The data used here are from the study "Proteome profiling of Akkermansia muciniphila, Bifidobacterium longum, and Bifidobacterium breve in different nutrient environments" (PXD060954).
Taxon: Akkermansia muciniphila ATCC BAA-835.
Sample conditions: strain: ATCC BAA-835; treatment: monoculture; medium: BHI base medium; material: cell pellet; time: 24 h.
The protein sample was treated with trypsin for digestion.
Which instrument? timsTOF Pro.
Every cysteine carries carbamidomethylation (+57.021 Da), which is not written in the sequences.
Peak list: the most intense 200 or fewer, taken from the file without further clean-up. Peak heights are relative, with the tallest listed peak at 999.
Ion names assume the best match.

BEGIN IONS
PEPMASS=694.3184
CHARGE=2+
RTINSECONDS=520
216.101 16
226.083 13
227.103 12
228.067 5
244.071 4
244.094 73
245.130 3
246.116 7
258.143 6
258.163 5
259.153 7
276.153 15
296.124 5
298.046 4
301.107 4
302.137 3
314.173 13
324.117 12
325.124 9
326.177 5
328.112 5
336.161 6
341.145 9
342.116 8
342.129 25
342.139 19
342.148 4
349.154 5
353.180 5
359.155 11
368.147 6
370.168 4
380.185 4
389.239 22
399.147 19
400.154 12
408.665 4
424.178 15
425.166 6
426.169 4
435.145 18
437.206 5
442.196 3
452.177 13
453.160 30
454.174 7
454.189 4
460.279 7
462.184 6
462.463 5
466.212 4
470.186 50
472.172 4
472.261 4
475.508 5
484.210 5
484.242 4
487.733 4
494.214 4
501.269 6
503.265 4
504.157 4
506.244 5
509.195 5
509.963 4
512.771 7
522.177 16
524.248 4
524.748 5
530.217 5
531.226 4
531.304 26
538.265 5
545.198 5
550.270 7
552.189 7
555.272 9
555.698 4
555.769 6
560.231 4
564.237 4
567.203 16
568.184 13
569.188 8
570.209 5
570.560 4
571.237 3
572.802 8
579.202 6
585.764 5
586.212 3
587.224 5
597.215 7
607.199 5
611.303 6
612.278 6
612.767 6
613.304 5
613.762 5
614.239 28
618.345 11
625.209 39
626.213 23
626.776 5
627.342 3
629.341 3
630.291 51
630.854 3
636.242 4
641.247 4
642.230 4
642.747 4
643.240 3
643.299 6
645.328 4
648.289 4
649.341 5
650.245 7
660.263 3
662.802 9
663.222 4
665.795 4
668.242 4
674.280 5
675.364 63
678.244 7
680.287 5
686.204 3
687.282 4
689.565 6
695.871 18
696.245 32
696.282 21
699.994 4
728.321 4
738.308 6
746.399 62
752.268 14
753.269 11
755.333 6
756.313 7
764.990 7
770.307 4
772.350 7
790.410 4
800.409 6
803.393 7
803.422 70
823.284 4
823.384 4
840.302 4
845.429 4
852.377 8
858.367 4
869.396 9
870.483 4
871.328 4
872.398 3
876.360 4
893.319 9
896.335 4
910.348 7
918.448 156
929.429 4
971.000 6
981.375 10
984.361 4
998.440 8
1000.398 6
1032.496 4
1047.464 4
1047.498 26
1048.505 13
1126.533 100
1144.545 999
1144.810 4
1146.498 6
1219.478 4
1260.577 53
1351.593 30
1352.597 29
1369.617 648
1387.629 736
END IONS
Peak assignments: 276.15 y2 | 389.24 y3 | 460.28 y4 | 531.30 y5 | 618.35 y6 | 675.36 y7 | 746.40 y8 | 803.42 y9 | 918.45 y10 | 1047.50 y11 | 524.25 y11^2 | 1144.55 y12 | 630.29 y13^2 | 244.09 b2 | 341.15 b3 | 470.19 b4 | 642.23 b6 | 770.31 b8 | 258.14 y2-18 | 1126.53 y12-18 | 226.08 b2-18 | 324.12 b3-17 | 452.18 b4-18 | 453.16 b4-17 | 567.20 b5-18 | 568.18 b5-17 | 625.21 b6-17 | 696.25 b7-17 | 752.27 b8-18 | 840.30 b9-17 | 910.35 b10-18 | 981.38 b11-18 | 216.10 a2 | 614.24 a6 | 1387.63 precursor | 227.10 PE internal | 342.13 DPE internal | 399.15 PEN[Deamidated]G internal | 524.75 y11^2 isotope | 569.19 b5-17 isotope | 626.21 b6-17 isotope | 753.27 b8-18 isotope | 1048.51 y11 isotope
Best hit: QDPEN[Deamidated]GAGSAALEK, 0.99
Molecular formula: C56H90N16O25 | Precursor error: -2.9 ppm